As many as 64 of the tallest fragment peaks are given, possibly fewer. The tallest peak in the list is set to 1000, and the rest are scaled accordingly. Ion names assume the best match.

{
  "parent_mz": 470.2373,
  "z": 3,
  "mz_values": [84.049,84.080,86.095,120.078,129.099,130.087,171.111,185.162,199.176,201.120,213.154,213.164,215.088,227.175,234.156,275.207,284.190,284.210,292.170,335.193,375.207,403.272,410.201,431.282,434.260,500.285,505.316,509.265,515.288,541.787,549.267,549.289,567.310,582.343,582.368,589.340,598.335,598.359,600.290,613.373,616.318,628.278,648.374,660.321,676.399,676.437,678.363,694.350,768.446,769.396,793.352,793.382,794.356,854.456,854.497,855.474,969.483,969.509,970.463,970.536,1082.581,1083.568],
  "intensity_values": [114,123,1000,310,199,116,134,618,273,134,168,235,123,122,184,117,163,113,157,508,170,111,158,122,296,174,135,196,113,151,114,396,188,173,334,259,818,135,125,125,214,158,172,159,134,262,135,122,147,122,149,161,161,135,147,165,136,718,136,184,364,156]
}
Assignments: imm. K-NH3 = 84.08 | imm. L/I = 86.10 | imm. F = 120.08 | y1-NH3 = 130.09 | b2 = 171.11 | y3 = 335.19 | y4 = 434.26 | y5 = 549.29 | b6-H2O = 598.34 | y6-H2O = 660.32 | y7 = 793.35
Top hit: IGIFGQDEDVTSK (confidence 0.90)
Molecular formula: C61H97N15O23 | Calculated mass: 1407.6882 Da | Matched intensity: 30% | Cleavages seen: 5 of 12 | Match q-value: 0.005 | Source protein: Sarcoplasmic/endoplasmic reticulum calcium ATPase 2 (ATP2A2, P16615) | Residues: 638-650 | Species: Homo sapiens | Residues whose order the peaks leave open: I1-G2, I3-Q6, D7-E8, T11-K13

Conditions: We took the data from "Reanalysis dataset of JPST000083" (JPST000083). Sampled organism(s): Homo sapiens. Sample conditions: strain: 414C2 induced pluripotent stem cell line; material: cells. The protein sample was treated with trypsin for digestion. Data were collected on TripleTOF 5600.